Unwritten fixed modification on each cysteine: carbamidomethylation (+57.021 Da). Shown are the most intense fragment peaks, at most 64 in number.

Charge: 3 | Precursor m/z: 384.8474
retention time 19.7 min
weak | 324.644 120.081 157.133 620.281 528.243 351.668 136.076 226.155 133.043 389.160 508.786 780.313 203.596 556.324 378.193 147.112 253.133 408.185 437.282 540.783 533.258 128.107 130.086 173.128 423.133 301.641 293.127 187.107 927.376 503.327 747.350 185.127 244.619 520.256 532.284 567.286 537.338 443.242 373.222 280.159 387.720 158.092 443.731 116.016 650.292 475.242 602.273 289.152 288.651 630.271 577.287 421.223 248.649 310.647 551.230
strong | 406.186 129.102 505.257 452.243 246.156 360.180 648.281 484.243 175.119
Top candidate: PKFCDVCAR 0.99
Modified residues: only the fixed ones
Precursor mass error: -1.1 ppm
Bond coverage: 8 of 8
Precursor neutral mass: 1151.520 Da
Peaks accounted for:
- 406.186: y3
- 505.257: y4
- 246.156: y2
- 648.281: b5
- 175.119: y1
- 324.644: b5++
- 120.081: immonium F
- 620.281: y5
- 528.243: y8++
- 226.155: b2
- 133.043: immonium C(cam)
- 389.160: y3-NH3
- 780.313: y6
- 203.596: y3++
- 253.133: y4++
- 533.258: b4
- 423.133: internal FCD
- 301.641: y5-H2O++
- 927.376: y7
- 747.350: b6
- 244.619: y4-NH3++
- 373.222: b3
- 158.092: y1-NH3
- 602.273: y5-H2O
- 630.271: b5-H2O
- 310.647: y5++
- 551.230: internal KFCD

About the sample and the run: Recorded for this sample: run type: standard. Note that fragmentation was by HCD. No biological sample was used; the peptides were synthesised.